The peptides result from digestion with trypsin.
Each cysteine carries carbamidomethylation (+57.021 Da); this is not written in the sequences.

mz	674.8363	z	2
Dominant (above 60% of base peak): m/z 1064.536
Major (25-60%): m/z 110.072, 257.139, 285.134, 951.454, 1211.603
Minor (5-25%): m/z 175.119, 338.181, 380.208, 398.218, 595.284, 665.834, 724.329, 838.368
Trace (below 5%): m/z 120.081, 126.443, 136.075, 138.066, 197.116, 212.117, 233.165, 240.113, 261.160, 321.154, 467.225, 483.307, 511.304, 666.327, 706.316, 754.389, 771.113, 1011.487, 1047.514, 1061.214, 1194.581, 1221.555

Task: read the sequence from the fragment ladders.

Precursor m/z 674.8363, charge 2+, neutral mass 1347.658 Da.

y-ion series, C-terminus onward, starting at 19.018 (water plus a proton):
y1 175.119: +156.101 = R
y2 338.181: +163.062 = Y
y3 467.225: +129.044 = E
y4 595.284: +128.059 = Q
y5 724.329: +129.045 = E
y6 838.368: +114.039 = N
y7 951.454: +113.086 = L/I
y8 1064.536: +113.082 = L/I
y9 1211.603: +147.067 = F
Final y -> MH+: 137.06 = H

b series, read from the N-terminus, beginning at a proton (1.007):
b2 285.134: +284.127 = a gap (could be F + H, in either order)
b3 398.218: +113.084 = L/I
b4 511.304: +113.086 = L/I
b6 754.389: +243.085 = a gap (could be D + Q, or E + N, or G + W, in either order)
b8 1011.487: +257.098 = a gap (could be A + W, or C(+57.02) + P, or E + Q, in either order)
From the last b ion up to MH+ less water: 319.17 = a gap (could be R + Y, in either order)

Peptide match HFLLNEQEYR; calc. mass 1347.657 Da. Telling L from I takes more than these masses.

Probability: 99%
What each peak is: 175.119 [y1] | 338.181 [y2] | 467.225 [y3] | 595.284 [y4] | 724.329 [y5] | 838.368 [y6] | 951.454 [y7] | 1064.536 [y8] | 1211.603 [y9] | 285.134 [b2] | 398.218 [b3] | 511.304 [b4] | 754.389 [b6] | 1011.487 [b8] | 321.154 [y2-NH3] | 706.316 [y5-H2O] | 1047.514 [y8-NH3] | 1194.581 [y9-NH3] | 380.208 [b3-H2O] | 257.139 [a2] | 483.307 [a4] | 665.834 [p-H2O²⁺] | 666.327 [p-NH3²⁺] | 233.165 [int. FL-CO] | 261.160 [int. FL] | 110.072 [immonium H] | 120.081 [immonium F] | 136.075 [immonium Y]